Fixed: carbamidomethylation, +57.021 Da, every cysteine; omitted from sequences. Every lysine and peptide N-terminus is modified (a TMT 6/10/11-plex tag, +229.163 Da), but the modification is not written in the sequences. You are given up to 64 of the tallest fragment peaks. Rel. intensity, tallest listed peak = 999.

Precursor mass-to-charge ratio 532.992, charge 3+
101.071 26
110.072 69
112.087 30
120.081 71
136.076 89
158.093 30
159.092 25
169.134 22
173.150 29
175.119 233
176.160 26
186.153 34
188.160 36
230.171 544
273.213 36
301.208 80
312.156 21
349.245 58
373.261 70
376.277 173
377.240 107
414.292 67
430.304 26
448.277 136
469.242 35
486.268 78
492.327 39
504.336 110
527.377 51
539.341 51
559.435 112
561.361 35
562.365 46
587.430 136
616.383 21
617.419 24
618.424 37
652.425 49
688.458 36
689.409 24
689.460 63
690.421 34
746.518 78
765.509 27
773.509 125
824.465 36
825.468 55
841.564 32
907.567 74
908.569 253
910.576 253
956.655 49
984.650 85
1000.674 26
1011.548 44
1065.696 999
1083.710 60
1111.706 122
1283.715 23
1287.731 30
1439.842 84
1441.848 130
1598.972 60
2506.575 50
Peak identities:
y1: 175.119
y4: 486.268
y7: 824.465
b1: 587.430
b2: 773.509
b4^2+: 492.327
b5: 1111.706
y1-NH3: 158.093
y4-NH3: 469.242
a1: 559.435
a5: 1083.710
imm. Q: 101.071
imm. R-NH3: 112.087
imm. W: 159.092
tag ion: 230.171
Ranking:
1. KWPLQPVDR (99%)
PTMs: only the fixed ones; Chemical formula: C69[13C]8H123N17[15N]2O17; Calculated monoisotopic mass: 1595.9553 Da; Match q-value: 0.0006; From protein: Ribosomal RNA-processing protein 8 (RRP8, O43159); Residues: 290-298; Species: Homo sapiens

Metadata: Material from Homo sapiens was analysed. Sample conditions: strain: iPSC line with NKX2-1 GFP and SFTPC tdTomato reporters; material: iPSC-derived alveolar epithelial type 2 cells; genotype: doxycycline-inducible KRAS G12D in AAVS1; extract: whole proteome; tmt mix: doxycycline vs vehicle. Peptides were produced with trypsin as the protease. Recorded on Q Exactive HF-X. Charge deconvolution was applied to those fragments whose charge was readable.